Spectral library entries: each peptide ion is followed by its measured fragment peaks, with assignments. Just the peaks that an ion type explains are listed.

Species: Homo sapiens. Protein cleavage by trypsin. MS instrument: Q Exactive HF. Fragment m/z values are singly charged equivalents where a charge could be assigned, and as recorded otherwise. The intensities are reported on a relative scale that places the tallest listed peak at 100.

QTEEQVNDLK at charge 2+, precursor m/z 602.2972
147.113 100 y(1)
202.119 16 a(2)
212.102 32 b(2)-H2O
213.087 39 b(2)-NH3
230.078 28 int. ND
230.114 14 b(2)
231.095 12 int. TE
241.082 43 int. EE-H2O
259.093 22 int. EE
260.197 90 y(2)
329.145 18 int. VND
341.144 28 b(3)-H2O
342.130 25 b(3)-NH3
343.162 17 int. NDL
369.140 23 int. EEQ-H2O
375.223 25 y(3)
387.149 20 int. EEQ
470.188 22 b(4)-H2O
471.170 11 b(4)-NH3
472.241 21 y(4)-NH3
489.265 86 y(4)
588.334 64 y(5)
598.242 29 b(5)-H2O
697.309 18 b(6)-H2O
699.365 24 y(6)-NH3
716.394 30 y(6)
827.425 36 y(7)-H2O
845.428 62 y(7)
926.382 69 b(8)-H2O
927.372 21 b(8)-NH3
974.467 36 y(8)
P(correct): 99%

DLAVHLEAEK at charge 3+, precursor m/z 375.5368
147.113 52 y(1)
201.123 100 a(2)
229.119 8 b(2)
258.146 7 y(2)-H2O
300.155 14 b(3)
308.172 18 int. AVH
347.191 13 y(3)
362.184 7 int. HLE-H2O
380.192 5 int. HLE
413.228 6 y(7)^2
451.233 11 int. HLEA
458.226 6 y(4)-H2O
476.236 14 y(4)
589.318 25 y(5)
726.378 83 y(6)
896.486 8 y(8)
P(correct): 99%

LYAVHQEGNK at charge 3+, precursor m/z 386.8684
147.113 22 y(1)
249.160 38 a(2)
308.171 12 int. AVH
318.176 9 y(3)
348.160 6 y(6)-NH3^2
377.154 4 int. HQE-H2O
395.167 4 int. HQE
436.229 5 int. AVHQ
441.724 13 y(8)^2
447.220 13 y(4)
557.267 6 y(5)-H2O
558.251 16 y(5)-NH3
575.280 16 y(5)
694.326 5 y(6)-H2O
695.305 5 y(6)-NH3
712.338 100 y(6)
811.403 24 y(7)
P(correct): 99%

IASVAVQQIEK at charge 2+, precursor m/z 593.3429
147.112 31 y(1)
157.133 64 a(2)
185.128 58 b(2)
244.165 66 a(3)
254.149 51 b(3)-H2O
258.144 35 y(2)-H2O
272.160 19 b(3)
329.184 16 int. ASVA
356.193 15 int. VQQ
427.229 10 int. AVQQ
517.298 15 y(4)
627.341 12 y(5)-H2O
628.331 20 y(5)-NH3
645.359 26 y(5)
744.425 46 y(6)
815.461 100 y(7)
914.526 13 y(8)
1001.558 54 y(9)
1072.605 21 y(10)
P(correct): 99%

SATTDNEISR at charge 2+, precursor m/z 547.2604
159.077 47 b(2)
175.119 30 y(1)
244.093 12 int. NE
260.123 13 b(3)
262.151 36 y(2)
375.235 35 y(3)
504.274 16 y(4)
618.321 80 y(5)
716.323 13 y(6)-NH3
733.346 100 y(6)
834.387 86 y(7)
935.441 66 y(8)
P(correct): 99%